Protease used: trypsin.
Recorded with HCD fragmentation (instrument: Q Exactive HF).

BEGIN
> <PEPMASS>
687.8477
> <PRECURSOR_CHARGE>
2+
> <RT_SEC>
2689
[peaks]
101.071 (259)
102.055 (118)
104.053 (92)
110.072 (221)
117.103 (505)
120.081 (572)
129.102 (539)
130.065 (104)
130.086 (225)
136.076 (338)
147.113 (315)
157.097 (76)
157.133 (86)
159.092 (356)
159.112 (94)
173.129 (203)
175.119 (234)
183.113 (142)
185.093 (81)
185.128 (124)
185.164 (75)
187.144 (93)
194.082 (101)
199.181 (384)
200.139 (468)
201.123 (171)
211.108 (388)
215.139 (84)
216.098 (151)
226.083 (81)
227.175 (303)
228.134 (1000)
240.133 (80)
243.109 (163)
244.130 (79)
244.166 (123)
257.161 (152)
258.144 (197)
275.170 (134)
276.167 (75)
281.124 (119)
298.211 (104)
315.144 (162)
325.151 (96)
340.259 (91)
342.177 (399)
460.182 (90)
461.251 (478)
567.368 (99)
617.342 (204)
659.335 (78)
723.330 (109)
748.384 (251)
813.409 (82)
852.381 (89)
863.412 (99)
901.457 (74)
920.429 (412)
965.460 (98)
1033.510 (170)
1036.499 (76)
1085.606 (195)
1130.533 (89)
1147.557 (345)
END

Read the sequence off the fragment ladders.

Precursor (2+) at m/z 687.8477: neutral mass 1373.681 Da.

Here is the y series, read from the C-terminus and starting from water plus a proton (19.018):
y1 147.113: +128.095 = K
y2 275.170: +128.057 = Q
y3 461.251: +186.081 = W
y 617.342: +156.091 = a gap that could be R, or G + V
y 748.384: +131.042 = M
y 863.412: +115.028 = D
y 920.429: +57.017 = G
y 1033.510: +113.081 = L/I
y 1147.557: +114.047 = N
Gap between the last y ion and the whole peptide (MH+): 227.13 = a gap that could be A + R, or L/I + N, or Q + V

b ions read from the N-terminal end; the starting point is a proton (1.007):
b2 228.134: +227.127 = a gap that could be A + R, or L/I + N, or Q + V
b3 342.177: +114.043 = N

Together the steps give [227.127]NLGDM[156.091]WQK, with each open stretch written as its mass. L = Leu or Ile.

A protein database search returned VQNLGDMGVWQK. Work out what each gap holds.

VQ accounts for the 227.127 gap (calc. 227.127).
GV accounts for the 156.091 gap (calc. 156.090).
Total: 1373.676 Da calculated, 1373.681 Da from the precursor.

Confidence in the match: 0.99
Labelled peaks:
101.071 imm Q
104.053 imm M
129.102 y1-H2O
130.086 y1-NH3
147.113 y1
157.097 internal GV
159.092 imm W
200.139 a2
211.108 b2-NH3
228.134 b2
243.109 internal QN
257.161 y2-H2O
258.144 y2-NH3
275.170 y2
315.144 internal WQ
325.151 b3-NH3
342.177 b3
461.251 y3
617.342 y5
748.384 y6
863.412 y7
920.429 y8
1033.510 y9
1130.533 y10-NH3
1147.557 y10